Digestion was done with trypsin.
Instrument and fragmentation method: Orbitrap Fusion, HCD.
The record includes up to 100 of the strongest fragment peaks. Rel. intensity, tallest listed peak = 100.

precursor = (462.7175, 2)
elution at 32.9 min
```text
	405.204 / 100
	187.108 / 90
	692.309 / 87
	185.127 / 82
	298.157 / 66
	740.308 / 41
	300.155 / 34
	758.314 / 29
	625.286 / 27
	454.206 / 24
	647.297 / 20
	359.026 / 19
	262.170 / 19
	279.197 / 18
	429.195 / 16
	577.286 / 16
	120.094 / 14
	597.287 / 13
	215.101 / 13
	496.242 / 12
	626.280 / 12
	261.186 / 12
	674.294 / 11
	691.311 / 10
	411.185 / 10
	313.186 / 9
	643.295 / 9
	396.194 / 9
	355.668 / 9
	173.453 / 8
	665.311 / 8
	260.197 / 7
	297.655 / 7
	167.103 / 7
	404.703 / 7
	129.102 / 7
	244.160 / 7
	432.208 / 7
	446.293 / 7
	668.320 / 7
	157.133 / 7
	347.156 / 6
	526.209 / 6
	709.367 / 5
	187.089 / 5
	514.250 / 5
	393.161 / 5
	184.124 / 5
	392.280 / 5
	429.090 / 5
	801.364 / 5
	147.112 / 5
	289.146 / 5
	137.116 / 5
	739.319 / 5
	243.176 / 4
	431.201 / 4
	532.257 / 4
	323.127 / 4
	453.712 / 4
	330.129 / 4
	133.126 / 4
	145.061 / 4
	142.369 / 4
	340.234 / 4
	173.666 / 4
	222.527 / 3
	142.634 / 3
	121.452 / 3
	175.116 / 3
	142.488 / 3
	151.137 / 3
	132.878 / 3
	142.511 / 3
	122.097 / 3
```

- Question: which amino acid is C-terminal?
  Arginine, written R.

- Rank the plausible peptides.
  DVDR[Label:13C(6)15N(4)]EDR[Label:13C(6)15N(4)]
Probability: 99%

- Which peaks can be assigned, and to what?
  185.127: y1, 187.108: a2, 215.101: b2, 298.157: y4²⁺, 300.155: y2, 330.129: b3, 347.156: y5-NH3²⁺, 355.668: y5²⁺, 396.194: y6-H2O²⁺, 405.204: y6²⁺, 411.185: y3-H2O, 429.195: y3, 453.712: p-H2O²⁺, 454.206: p-NH3²⁺, 496.242: b4, 526.209: internal DR[Label:13C(6)15N(4)]ED, 597.287: a5, 625.286: b5, 740.308: b6

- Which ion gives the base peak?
  That's y6²⁺ at m/z 405.204, in other words the last 6 residues (VDREDR), charge 2+.

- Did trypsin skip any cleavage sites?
  None.